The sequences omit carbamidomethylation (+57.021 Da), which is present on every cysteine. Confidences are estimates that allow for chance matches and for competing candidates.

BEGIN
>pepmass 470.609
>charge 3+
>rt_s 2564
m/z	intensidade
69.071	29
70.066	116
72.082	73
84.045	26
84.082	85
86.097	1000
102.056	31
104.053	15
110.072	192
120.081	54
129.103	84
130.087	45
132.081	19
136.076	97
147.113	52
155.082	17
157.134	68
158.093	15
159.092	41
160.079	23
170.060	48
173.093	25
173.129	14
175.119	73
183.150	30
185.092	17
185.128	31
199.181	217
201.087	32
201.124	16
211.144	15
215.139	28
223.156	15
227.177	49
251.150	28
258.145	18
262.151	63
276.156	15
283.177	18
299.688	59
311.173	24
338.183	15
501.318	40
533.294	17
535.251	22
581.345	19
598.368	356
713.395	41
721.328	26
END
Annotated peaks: y1 = 147.113; y2 = 276.156; y4 = 533.294; b2 = 185.128; y1-H2O = 129.103; y1-NH3 = 130.087; y2-H2O = 258.145; a2 = 157.134; int. AE-CO = 173.093; int. LS-CO = 173.129; int. AE = 201.087; int. LS = 201.124; int. LH-CO = 223.156; int. LH = 251.150; int. SLH = 338.183; imm. E-H2O = 84.045; imm. K-NH3 = 84.082; imm. L/I = 86.097; imm. E = 102.056; imm. H = 110.072
Assignment: LAELSLHLKEEK (fairly confident, 90%)
PTMs: none; Elemental formula: C63H108N16O20; Monoisotopic mass: 1408.7926 Da; Share of listed intensity explained: 52%; Bonds covered: 4 of 11; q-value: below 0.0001; From protein: Calcium-binding and coiled-coil domain-containing protein 1 (CALCOCO1, A0ABI8A827); Location: 411-422; Neutral mass: 1408.805 Da; Order taken from the database: L1-A2, E3-L8, K9-E10

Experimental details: Organism: Felis catus. Resource study building a PeptideAtlas of the domestic cat proteome from immortalized feline cell lines, several tissues and serum using DDA proteomics. Tissues come from a single healthy cat, acquired as technical replicate runs; the aim is identification coverage, not comparison between groups. Conditions of this sample: material: brain tissue; health: healthy. Cleavage enzyme: trypsin. Mass spectrometer: Q Exactive HF. Fragmentation method: HCD.